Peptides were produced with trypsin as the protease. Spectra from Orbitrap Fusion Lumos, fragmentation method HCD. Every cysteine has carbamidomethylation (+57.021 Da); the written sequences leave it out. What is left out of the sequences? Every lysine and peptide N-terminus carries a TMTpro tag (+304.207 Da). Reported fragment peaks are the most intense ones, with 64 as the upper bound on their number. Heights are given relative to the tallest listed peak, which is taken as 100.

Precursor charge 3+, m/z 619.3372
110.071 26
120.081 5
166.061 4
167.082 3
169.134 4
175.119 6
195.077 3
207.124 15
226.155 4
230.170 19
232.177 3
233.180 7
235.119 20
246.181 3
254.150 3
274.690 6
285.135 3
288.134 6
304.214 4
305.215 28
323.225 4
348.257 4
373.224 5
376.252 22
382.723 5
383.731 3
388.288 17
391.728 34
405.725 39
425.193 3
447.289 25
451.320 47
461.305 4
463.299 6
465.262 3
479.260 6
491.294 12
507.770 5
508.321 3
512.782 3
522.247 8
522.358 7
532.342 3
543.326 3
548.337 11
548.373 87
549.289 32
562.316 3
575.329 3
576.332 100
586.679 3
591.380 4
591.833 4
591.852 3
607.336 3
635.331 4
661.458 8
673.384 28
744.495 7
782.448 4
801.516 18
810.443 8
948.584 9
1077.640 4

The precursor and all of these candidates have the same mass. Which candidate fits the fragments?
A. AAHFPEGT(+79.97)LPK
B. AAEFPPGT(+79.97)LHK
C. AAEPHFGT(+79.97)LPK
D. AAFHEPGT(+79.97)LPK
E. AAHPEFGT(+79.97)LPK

The answer is C, AAEPHFGT(+79.97)LPK. Ion matches (b and y): 8 for A, 4 for B, 12 for C, 8 for D and 10 for E.

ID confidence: 99%
Peak assignments:
imm H	110.071
imm F	120.081
internal-PH-CO	207.124
internal-PH	235.119
y2++	274.690
internal-HF	285.135
cleaved tag	305.215
a1	348.257
b1	376.252
b5++	405.725
b2	447.289
y1	451.320
b6++	479.260
b7++	507.770
y7-H3PO4++	543.326
a3	548.337
y2	548.373
b8-H3PO4++	549.289
b3	576.332
p-H3PO4+++	586.679
y8-H3PO4++	591.852
y3	661.458
b4	673.384
y4-H3PO4	744.495
a5	782.448
y5-H3PO4	801.516
b5	810.443
y6-H3PO4	948.584